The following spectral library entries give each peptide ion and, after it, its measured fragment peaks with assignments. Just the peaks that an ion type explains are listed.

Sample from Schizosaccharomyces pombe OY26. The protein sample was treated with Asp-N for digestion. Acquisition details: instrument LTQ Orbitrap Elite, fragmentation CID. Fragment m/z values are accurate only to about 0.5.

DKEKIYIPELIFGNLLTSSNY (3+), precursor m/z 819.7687
445.68|23.2 "b7++"
553.24|10.3 "y5-H2O+"
614.34|13.6 "b5+"
615.55|45.0 "b10++"
672.10|100.0 "b11++"
684.40|17.8 "y6+"
745.83|44.0 "b12++"
774.17|9.5 "b13++"
777.43|19.2 "b6+"
890.44|71.7 "b7+"
891.44|29.1 "b7+ isotope"
944.21|33.9 "b16++"
994.65|23.4 "b17++"
1081.48|11.6 "b19++"
1098.62|15.2 "b9-H2O+ or y19-H2O++"
1115.50|69.8 "y10+"
1138.44|9.1 "b20++"
1228.70|8.7 "y11+"
1229.60|17.8 "b10+"
1567.75|19.7 "y14+"
Est. probability: 99%

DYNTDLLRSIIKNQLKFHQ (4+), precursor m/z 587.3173
251.06|10.9 "a2+"
279.24|2.5 "b2+"
559.24|3.4 "y4+"
560.05|1.2 "y4+ isotope"
618.66|8.1 "y15+++"
652.47|22.6 "y16+++ or b11++"
678.64|4.2 "y11++"
690.48|100.0 "y17+++"
Est. probability: 99%

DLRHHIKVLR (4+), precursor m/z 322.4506
109.95|15.5 "Imm-H"
175.03|24.7 "y1+"
201.05|20.6 "a2+"
229.02|21.8 "b2+"
255.85|100.0 "y6+++"
288.16|84.4 "y2+"
330.14|21.0 "b5++"
353.71|32.2 "y8+++"
383.29|40.9 "y6++"
385.29|13.6 "b3+"
387.12|58.7 "y3+"
388.25|11.3 "y3+ isotope"
515.39|12.9 "y4+"
522.26|17.5 "b4+"
Est. probability: 99%

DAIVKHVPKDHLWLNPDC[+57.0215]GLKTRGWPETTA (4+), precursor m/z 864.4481
300.20|15.2 "b3+"
518.30|25.4 "y5+"
620.93|13.7 "b11++"
646.36|22.0 "b6-H2O+"
739.28|100.0 "y19+++"
763.50|42.1 "b7+"
764.64|27.0 "b7+ isotope"
770.69|25.0 "b13++ or b20+++"
826.87|30.0 "b14++"
898.82|48.9 "b23+++"
902.21|23.1 "y16++"
958.86|20.9 "y17++"
971.58|13.3 "b9-NH3+"
1018.54|16.6 "y9+"
1019.97|55.5 "y26+++"
1103.64|11.4 "b10+"
1108.27|25.5 "y19++"
1146.54|12.2 "y10+"
Est. probability: 99%